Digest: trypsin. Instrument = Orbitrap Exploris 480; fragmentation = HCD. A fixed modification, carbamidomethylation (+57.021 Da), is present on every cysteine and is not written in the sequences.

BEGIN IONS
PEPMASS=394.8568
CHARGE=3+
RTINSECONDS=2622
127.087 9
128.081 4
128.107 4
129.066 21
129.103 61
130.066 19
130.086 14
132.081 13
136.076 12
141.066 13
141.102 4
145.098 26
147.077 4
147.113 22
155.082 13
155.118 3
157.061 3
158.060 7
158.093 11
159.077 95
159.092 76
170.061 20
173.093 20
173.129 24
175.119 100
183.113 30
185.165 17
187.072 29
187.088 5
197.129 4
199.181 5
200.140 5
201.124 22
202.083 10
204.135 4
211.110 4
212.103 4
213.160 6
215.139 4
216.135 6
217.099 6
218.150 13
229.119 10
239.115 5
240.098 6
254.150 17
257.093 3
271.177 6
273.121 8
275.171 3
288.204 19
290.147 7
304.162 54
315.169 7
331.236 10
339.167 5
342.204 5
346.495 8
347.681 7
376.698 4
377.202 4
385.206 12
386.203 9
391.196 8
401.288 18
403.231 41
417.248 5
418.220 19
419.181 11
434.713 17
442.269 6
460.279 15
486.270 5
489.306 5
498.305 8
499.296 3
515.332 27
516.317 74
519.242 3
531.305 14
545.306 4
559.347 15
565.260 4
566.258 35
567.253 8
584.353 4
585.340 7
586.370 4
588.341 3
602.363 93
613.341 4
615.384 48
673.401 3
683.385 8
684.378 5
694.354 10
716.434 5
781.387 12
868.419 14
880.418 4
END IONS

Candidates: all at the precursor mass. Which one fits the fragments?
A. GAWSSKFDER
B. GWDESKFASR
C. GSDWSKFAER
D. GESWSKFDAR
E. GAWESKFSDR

A fits best.

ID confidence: confident, 99%
Matched peaks:
b_2: 129.066
y_1-NH3: 158.093
W immonium: 159.092
y_1: 175.119
y_2: 304.162
y_5-NH3(2+): 339.167
y_5(2+): 347.681
y_6(2+): 391.196
y_7(2+): 434.713
y_8-NH3(2+): 519.242
y_4: 566.258
y_5: 694.354
y_6: 781.387
y_7: 868.419